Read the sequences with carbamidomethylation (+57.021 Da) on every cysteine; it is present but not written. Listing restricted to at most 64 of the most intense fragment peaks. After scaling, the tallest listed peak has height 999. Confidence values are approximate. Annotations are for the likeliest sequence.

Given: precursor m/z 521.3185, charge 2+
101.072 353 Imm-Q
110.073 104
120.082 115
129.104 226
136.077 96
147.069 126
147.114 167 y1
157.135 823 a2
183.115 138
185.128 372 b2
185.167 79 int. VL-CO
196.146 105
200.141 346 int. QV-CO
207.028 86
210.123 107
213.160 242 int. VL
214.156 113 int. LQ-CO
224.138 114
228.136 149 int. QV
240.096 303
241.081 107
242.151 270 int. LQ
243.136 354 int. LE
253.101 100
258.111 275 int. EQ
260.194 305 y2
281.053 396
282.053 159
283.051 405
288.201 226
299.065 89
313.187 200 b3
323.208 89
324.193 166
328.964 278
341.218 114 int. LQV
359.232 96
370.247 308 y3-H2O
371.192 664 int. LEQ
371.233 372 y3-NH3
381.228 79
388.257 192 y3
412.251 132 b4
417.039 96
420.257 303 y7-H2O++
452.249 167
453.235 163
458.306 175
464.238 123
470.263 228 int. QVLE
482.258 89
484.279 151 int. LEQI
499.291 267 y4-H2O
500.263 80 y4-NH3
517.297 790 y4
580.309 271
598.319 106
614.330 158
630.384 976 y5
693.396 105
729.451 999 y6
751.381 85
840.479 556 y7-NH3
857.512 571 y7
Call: ALQVLEQIK
Assignment confidence: near certain
Modifications: none; Theoretical neutral mass: 1040.6230 Da; Explained intensity: 67%; Order taken from the database: A1-L2

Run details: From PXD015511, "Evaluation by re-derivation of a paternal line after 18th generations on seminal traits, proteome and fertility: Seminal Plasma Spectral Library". In terms of species, the sample is from Oryctolagus cuniculus. The study asks whether 18 generations of selection for daily weight gain in a paternal rabbit line changed semen traits, the seminal plasma and sperm proteome, and fertility, by comparing two groups re-derived from vitrified embryos. These runs form a spectral library: a pool of seminal plasma from both groups, split into gel slices and run in data-dependent mode to support later SWATH quantification. Sample conditions: strain: paternal line R; material: seminal plasma; extract: 1D SDS-PAGE gel slices, in-gel trypsin digest. Enzymatic digestion was performed using trypsin. The mass spectrometer used for acquisition was TripleTOF 5600.